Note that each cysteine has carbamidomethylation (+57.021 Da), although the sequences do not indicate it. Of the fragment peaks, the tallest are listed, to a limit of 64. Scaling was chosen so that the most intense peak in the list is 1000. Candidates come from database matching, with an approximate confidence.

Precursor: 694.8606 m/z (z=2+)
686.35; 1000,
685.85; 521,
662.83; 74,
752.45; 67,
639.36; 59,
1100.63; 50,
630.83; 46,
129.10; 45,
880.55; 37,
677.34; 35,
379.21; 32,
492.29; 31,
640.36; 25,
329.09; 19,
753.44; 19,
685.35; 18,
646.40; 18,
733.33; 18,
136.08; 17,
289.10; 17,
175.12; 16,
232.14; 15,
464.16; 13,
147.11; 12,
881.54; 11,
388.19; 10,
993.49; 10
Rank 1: QCGYKLFIFGR (confidence 0.99)
Modified residues: only the fixed ones
Share of listed intensity explained: 86%
Neutral mass: 1387.707 Da
Stretches of unproven order: G3-K5
Assigned peaks:
136.08,Y immonium
175.12,y1
232.14,y2
289.10,b2
329.09,b3-NH3
379.21,y3
492.29,y4
630.83,y10 2+
639.36,y5
685.85,precursor-H2O 2+
686.35,precursor-NH3 2+
733.33,b6-NH3
752.45,y6
993.49,b8-NH3
1100.63,y9

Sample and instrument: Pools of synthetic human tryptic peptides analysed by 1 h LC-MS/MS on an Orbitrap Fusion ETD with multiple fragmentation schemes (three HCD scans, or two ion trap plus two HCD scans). Sample details: run type: standard. Fragmentation | HCD. Material: synthetic peptides.